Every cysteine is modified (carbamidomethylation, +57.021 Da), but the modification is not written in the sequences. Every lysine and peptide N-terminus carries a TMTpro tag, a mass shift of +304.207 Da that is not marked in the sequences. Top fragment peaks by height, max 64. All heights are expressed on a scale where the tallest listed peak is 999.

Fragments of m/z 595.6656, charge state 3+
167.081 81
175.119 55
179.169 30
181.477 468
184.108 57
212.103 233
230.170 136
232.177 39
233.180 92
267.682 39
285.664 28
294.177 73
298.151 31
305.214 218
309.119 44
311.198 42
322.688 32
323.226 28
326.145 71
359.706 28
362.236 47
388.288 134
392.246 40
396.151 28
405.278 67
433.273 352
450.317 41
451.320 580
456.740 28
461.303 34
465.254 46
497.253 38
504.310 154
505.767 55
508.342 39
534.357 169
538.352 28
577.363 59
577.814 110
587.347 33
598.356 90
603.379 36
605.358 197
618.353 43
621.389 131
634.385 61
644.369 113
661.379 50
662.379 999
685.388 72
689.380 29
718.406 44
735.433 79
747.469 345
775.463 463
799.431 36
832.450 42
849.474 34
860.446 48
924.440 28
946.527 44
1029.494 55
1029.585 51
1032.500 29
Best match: QATGLPNNSM[+15.9949]K
Certainty: 99%
Alternatives: none found
PTMs: oxidation on M10
Formula: C63[13C]14H131N17[15N]4O24S
Calculated mass: 1783.9748 Da
Mass error: +0.1 ppm
Backbone bonds with an ion: 9 of 10
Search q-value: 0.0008
From protein: Rho GTPase-activating protein 12 (Arhgap12, Q8C0D4)
Species: Mus musculus
Peak assignments: internal-PN-CO 184.108, internal-PN 212.103, cleaved tag 305.214, internal-PNN 326.145, a1 405.278, b1 433.273, y1 451.320, y6-NH3++ 497.253, b2 504.310, y6++ 505.767, y2-CH4SO 534.357, a3 577.363, b3-H2O 587.347, y2 598.356, b3 605.358, y3-CH4SO 621.389, a4 634.385, b4-H2O 644.369, b4 662.379, y3 685.388, y4-CH4SO 735.433, a5 747.469, b5 775.463, y4 799.431, y5-CH4SO 849.474, y6-CH4SO 946.527

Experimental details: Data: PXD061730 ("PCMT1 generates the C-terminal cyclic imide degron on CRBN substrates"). The study's record names Homo sapiens and Mus musculus. Sample conditions: run type: fraction series; material: hippocampus; tmt channels: wild type and Crbn knockout mice (4 each); fraction: 14. Enzymatic digestion was performed using trypsin. Spectra were acquired by HCD fragmentation; the instrument was Orbitrap Eclipse.